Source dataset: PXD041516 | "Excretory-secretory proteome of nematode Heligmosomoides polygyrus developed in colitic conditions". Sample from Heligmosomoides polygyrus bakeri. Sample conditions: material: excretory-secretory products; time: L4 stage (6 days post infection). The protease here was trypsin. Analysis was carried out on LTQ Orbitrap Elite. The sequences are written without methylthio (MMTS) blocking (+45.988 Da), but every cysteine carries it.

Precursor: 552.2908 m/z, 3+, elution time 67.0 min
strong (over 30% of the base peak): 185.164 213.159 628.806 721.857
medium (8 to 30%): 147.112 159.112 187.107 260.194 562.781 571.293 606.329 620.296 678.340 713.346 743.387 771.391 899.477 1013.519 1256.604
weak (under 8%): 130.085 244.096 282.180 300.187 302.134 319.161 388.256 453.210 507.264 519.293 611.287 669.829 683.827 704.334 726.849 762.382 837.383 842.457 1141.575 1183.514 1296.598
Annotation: 147.112 -> y(1) +K | 260.194 -> y(2) +L | 388.256 -> y(3) +Q | 519.293 -> y(4) +M | 606.329 -> y(5) +S | 743.387 -> y(6) +H | 842.457 -> y(7) +V | 899.477 -> y(8) +G | 1013.519 -> y(9) +N | 507.264 -> y(9)(2+) | 1141.575 -> y(10) +Q | 571.293 -> y(10)(2+) | 1256.604 -> y(11) +D | 628.806 -> y(11)(2+) | 678.340 -> y(12)(2+) +V | 721.857 -> y(13)(2+) +S | 771.391 -> y(14)(2+) +V | 213.159 -> b(2) +IV | 130.085 -> y(1)-17 | 562.781 -> y(10)-17(2+) | 620.296 -> y(11)-17(2+) | 669.829 -> y(12)-17(2+) | 713.346 -> y(13)-17(2+) | 762.382 -> y(14)-18(2+) | 282.180 -> b(3)-18 | 185.164 -> a(2) | 159.112 -> int. VS-28 | 187.107 -> int. VS | 302.134 -> int. SVD
Suggested sequence: IVSVDQNGVHSMQLK
P(correct): 99%
Modifications: none | Elemental formula: C70H119N21O23S | Monoisotopic mass: 1653.8508 Da | Mass error: -0.2 ppm | Explained intensity: 92% | Bond coverage: 14 of 14 | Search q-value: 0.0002 | Neutral mass: 1653.851 Da | Order not fixed by the main ion series: none